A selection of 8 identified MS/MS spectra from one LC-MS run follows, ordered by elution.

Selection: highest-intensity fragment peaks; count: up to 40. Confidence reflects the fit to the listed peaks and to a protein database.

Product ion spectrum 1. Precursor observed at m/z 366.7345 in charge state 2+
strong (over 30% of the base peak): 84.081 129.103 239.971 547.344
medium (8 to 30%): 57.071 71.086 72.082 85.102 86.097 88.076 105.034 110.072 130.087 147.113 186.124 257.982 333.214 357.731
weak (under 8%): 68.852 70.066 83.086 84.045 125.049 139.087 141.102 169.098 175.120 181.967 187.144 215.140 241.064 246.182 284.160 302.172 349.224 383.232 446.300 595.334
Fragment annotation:
72.082  imm(V)
84.081  imm(K-NH3)
86.097  imm(L/I)
129.103  y1-H2O
130.087  y1-NH3
147.113  y1
169.098  b2-NH3
186.124  b2
215.140  y4-NH3++
246.182  y2
284.160  internal-TLS-H2O
302.172  internal-TLS
333.214  y3
357.731  precursor-H2O++
383.232  b4-NH3
446.300  y4
547.344  y5
Peptide: GKTLSVK
Probability correct: 0.99
Formula: C32H61N9O10
Matched intensity: 64%
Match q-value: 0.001
Observed mass: 731.454 Da

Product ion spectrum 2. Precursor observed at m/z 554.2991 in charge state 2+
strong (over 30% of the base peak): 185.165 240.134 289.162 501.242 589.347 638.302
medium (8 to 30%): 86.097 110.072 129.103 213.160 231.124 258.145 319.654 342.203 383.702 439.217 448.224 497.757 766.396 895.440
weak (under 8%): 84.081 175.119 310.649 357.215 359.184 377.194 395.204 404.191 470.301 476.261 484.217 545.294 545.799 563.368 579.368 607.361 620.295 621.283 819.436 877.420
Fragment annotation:
84.081  imm(K-NH3)
86.097  imm(L/I)
110.072  imm(H)
175.119  y1
185.165  a2
213.160  b2
240.134  internal-EK-H2O
258.145  internal-EK
289.162  y3
310.649  y6-H2O++
319.654  y6++
342.203  b3
357.215  internal-VEK
377.194  internal-EKH-H2O
383.702  y7++
395.204  internal-EKH
404.191  y4
439.217  y8-H2O++
448.224  y8++
470.301  b4
484.217  y5-NH3
497.757  y9++
501.242  y5
545.294  precursor-H2O++
545.799  precursor-H2O++ 13C
589.347  b5-H2O
607.361  b5
620.295  y6-H2O
638.302  y6
766.396  y7
819.436  b7
877.420  y8-H2O
895.440  y8
Peptide: LVEKHPDGGR
Probability correct: 0.99
Formula: C47H78N16O15
Matched intensity: 90%
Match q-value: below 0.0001
Observed mass: 1106.584 Da

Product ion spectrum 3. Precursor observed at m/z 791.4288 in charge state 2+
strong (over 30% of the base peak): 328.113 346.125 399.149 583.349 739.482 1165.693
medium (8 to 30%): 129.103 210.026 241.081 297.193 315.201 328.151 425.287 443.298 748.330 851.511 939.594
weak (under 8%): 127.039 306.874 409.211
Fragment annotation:
129.103  y1-H2O
241.081  b2-H2O
297.193  y3-H2O
315.201  y3
328.113  b3-H2O
328.151  internal-PET
346.125  b3
399.149  b4-H2O
425.287  y4-H2O
443.298  y4
583.349  y11++
739.482  y7
939.594  y9
1165.693  y11
Peptide: [Acetyl]-SESAPETVPAKKPAK
Probability correct: 0.90
Formula: C69H116N18O24
Matched intensity: 90%
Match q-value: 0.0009
Observed mass: 1580.843 Da

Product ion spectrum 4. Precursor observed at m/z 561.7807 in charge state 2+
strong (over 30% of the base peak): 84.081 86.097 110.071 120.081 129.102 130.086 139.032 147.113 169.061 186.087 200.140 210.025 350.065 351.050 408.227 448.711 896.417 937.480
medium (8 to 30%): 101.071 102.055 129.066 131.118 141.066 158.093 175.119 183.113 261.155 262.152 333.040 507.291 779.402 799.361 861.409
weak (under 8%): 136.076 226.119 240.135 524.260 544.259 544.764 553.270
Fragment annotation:
84.081  imm(K-NH3)
101.071  imm(Q)
120.081  imm(F)
129.102  y1-H2O
130.086  y1-NH3
147.113  y1
158.093  a2
169.061  b2-NH3
186.087  b2
261.155  y2
408.227  y3
507.291  y4
524.260  y10-H2O++
553.270  precursor-NH3++
779.402  y7
937.480  y9
Peptide: GQGTSNAVFNK
Probability correct: 0.99
Formula: C47H75N15O17
Matched intensity: 46%
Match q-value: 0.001
Observed mass: 1121.547 Da

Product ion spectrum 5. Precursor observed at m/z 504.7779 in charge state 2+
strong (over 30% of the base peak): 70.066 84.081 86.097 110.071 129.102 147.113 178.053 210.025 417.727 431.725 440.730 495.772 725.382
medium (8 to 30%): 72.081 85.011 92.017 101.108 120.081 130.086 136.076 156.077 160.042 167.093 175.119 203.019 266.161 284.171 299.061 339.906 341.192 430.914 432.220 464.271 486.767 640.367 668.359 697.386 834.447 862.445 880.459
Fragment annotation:
84.081  imm(K-NH3)
86.097  imm(L/I)
101.108  imm(K)
110.071  imm(H)
120.081  imm(F)
129.102  y1-H2O
130.086  y1-NH3
147.113  y1
266.161  y2-H2O
284.171  y2
341.192  y3
431.725  b8++
464.271  b4
495.772  precursor-H2O++
640.367  a6
668.359  b6
697.386  a7
725.382  b7
834.447  a8
862.445  b8
Peptide: RLGHGFGHK
Probability correct: 0.99
Formula: C45H69N17O10
Matched intensity: 57%
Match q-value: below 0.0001
Observed mass: 1007.541 Da

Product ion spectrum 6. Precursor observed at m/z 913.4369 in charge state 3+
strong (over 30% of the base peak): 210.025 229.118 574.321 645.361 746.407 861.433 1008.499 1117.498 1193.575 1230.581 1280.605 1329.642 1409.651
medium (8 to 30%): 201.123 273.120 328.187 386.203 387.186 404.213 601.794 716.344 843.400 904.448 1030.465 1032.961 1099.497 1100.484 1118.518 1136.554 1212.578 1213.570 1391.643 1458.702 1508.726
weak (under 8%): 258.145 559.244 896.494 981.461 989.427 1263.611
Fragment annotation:
201.123  internal-SL
229.118  internal-VE
258.145  y2-H2O
273.120  internal-SGQ
386.203  y3-H2O
387.186  y3-NH3
404.213  y3
559.244  b10++
574.321  y5
645.361  y6
716.344  b6
746.407  y7
861.433  y8
1008.499  y9
1030.465  b9
1099.497  b10-H2O
1100.484  b10-NH3
1117.498  b10
1136.554  y10
1193.575  y11
1212.578  b11-H2O
1213.570  b11-NH3
1230.581  b11
1280.605  y12
1329.642  b12
1391.643  y13-H2O
1409.651  y13
1458.702  b13
1508.726  y14
Peptide: IKDMNNQADSLVESGQFDTAGIQEK
Probability correct: 0.99
Formula: C114H184N32O44S
Matched intensity: 84%
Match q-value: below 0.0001
Observed mass: 2737.289 Da

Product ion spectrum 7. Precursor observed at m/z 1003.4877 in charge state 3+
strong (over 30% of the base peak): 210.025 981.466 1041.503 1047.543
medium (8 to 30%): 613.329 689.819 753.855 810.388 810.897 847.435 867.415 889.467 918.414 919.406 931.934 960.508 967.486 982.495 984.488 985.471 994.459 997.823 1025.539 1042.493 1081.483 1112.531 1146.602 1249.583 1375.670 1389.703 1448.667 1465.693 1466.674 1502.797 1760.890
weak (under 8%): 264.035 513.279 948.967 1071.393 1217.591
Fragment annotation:
689.819  b12++
753.855  b13++
810.388  b14++
867.415  b15++
889.467  y9
931.934  b16++
948.967  y18++
960.508  y10
981.466  b17++
984.488  y19++
997.823  precursor-NH3+++
1041.503  b9
1047.543  y11
1112.531  b10
1146.602  y12
1249.583  b11
1389.703  y14
1502.797  y15
Peptide: RQAEQELADAHEQLNEVSAQNASISAAK
Probability correct: 0.90
Formula: C123H202N40O48
Matched intensity: 51%
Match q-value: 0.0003
Observed mass: 3007.441 Da

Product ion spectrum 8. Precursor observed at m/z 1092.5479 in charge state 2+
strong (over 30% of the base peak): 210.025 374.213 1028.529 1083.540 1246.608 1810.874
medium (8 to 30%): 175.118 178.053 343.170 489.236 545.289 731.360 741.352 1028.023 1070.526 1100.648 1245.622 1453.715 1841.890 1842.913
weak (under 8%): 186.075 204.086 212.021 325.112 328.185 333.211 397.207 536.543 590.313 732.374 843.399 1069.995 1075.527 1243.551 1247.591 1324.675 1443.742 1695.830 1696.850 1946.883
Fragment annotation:
175.118  y1
343.170  b3
374.213  y3
489.236  y4
731.360  y6
741.352  b7
1028.023  y18++
1028.529  y18++ 13C
1083.540  precursor-H2O++
1324.675  b12
1443.742  y12
1453.715  b13
1695.830  b15
1810.874  b16
1841.890  y16
Peptide: EGRPTAEQQTLIELEDQAR
Probability correct: 0.90
Formula: C90H150N28O35
Matched intensity: 59%
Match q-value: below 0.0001
Observed mass: 2183.081 Da

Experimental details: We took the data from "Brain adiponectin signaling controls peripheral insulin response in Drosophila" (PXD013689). Material from Drosophila melanogaster was analysed. Co-immunoprecipitation mass spectrometry was used to find endogenous interactors of the Drosophila adiponectin receptor (AdipoR). Myc-tagged AdipoR was pulled down with anti-Myc beads from larvae that express it ubiquitously. Wild-type larvae and larvae expressing an unrelated Myc-tagged seven-pass membrane protein (Smo-myc) served as negative controls, and co-expression with human adiponectin served as a positive control, each in triplicate. Anti-Myc µMACS immunoprecipitation from whole larval lysate, SDS elution, trypsin digestion, nanoLC-MS/MS on EASY-nLC 1000 with Q Exactive Plus; Mascot/Proline identification, spectral-count quantification with an edgeR negative-binomial test. Sample conditions: material: whole larvae lysate; extract: anti-Myc immunoprecipitation. Digestion enzyme: trypsin.